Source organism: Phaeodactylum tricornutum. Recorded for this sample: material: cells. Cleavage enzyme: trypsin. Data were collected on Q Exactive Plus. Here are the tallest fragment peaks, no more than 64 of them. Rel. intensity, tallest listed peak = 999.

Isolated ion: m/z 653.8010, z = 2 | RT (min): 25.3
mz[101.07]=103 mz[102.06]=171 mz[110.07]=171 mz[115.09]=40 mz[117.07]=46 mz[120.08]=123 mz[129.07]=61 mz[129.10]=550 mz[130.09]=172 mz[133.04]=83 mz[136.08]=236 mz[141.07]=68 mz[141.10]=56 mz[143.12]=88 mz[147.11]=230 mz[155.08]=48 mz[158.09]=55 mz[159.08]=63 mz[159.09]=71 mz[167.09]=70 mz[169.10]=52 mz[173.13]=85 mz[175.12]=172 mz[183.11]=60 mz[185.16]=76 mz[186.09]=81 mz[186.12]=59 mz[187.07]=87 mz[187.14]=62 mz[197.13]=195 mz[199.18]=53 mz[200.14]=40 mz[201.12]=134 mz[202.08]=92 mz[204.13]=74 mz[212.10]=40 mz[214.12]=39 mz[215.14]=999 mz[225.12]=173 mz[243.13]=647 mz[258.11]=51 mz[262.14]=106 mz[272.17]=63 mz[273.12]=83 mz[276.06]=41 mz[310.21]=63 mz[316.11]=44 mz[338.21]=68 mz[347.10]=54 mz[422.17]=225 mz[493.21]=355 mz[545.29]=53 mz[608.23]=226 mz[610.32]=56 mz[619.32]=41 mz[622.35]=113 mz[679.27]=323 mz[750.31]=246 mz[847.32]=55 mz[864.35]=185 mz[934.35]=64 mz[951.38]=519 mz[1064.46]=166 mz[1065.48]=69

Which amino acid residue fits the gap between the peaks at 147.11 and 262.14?
The spacing comes out at 115.03. That corresponds to aspartate (D), residue mass 115.03.

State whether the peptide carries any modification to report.
Yes, record carbamidomethylation on C10.

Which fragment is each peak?
147.11 y1 | 262.14 y2 | 422.17 y3 | 493.21 y4 | 608.23 y5 | 679.27 y6 | 750.31 y7 | 864.35 y8 | 951.38 y9 | 1064.46 y10 | 243.13 b2 | 129.10 y1-H2O | 130.09 y1-NH3 | 847.32 y8-NH3 | 934.35 y9-NH3 | 225.12 b2-H2O | 338.21 b3-H2O | 610.32 b6-H2O | 102.06 a1 | 215.14 a2 | 158.09 int. NA-CO | 159.08 int. AD-CO | 173.13 int. IS-CO | 183.11 int. IS-H2O | 186.09 int. NA | 187.07 int. AD | 201.12 int. IS | 202.08 int. SN | 258.11 int. AAD | 273.12 int. SNA | 276.06 int. C[+57.0215]D | 347.10 int. DAC[+57.0215] | 133.04 C(cam) immonium

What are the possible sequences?
ELISNAADAC[+57.0215]DK [0.99]

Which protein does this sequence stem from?
Heat shock protein Hsp90 (HSP90, B7GEF7), residues 88 to 99.